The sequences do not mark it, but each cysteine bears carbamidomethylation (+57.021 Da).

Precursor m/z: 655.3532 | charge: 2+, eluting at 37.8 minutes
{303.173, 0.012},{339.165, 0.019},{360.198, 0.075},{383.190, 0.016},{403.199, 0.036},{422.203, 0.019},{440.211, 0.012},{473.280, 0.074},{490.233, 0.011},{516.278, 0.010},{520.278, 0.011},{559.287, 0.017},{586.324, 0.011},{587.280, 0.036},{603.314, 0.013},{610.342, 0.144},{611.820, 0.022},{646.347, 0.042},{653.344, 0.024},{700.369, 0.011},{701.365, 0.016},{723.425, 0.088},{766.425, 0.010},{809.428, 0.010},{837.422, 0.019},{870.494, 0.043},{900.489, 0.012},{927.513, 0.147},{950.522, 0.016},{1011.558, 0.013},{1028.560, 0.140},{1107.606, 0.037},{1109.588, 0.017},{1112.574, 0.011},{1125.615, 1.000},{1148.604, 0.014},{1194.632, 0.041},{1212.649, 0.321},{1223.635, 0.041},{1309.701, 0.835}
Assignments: [(303.17, "y3"), (360.20, "y4"), (473.28, "y5"), (610.34, "y6"), (723.43, "y7"), (870.49, "y8"), (927.51, "y9"), (1028.56, "y10"), (1125.62, "y11"), (1212.65, "y12"), (383.19, "b4"), (440.21, "b5"), (587.28, "b6"), (700.37, "b7"), (837.42, "b8"), (950.52, "b9"), (1107.61, "y11-H2O"), (1194.63, "y12-H2O"), (422.20, "b5-H2O"), (559.29, "b12-H2O++"), (809.43, "a8"), (646.35, "prec-H2O++"), (1309.70, "prec"), (403.20, "internal PTGF"), (516.28, "internal PTGFL")]
Best hit: PSPTGFLHIGGAR 99%
Elemental formula: C59H92N18O16
Monoisotopic mass: 1308.6939 Da
Precursor mass error: -1.5 ppm
Bonds covered: 10 of 12
Source protein: Glutamate--tRNA ligase (gltX, Q9A721)
Organism: Caulobacter vibrioides
Termini: one end was not made by the enzyme
Stretches of unproven order: G11-R13

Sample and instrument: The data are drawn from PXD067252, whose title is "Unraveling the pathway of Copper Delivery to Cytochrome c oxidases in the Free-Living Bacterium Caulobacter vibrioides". This sample is of Caulobacter vibrioides NA1000 origin. Experimental condition: strain: NA1000; material: whole cells. Protease: trypsin. Instrument for these spectra: timsTOF Pro.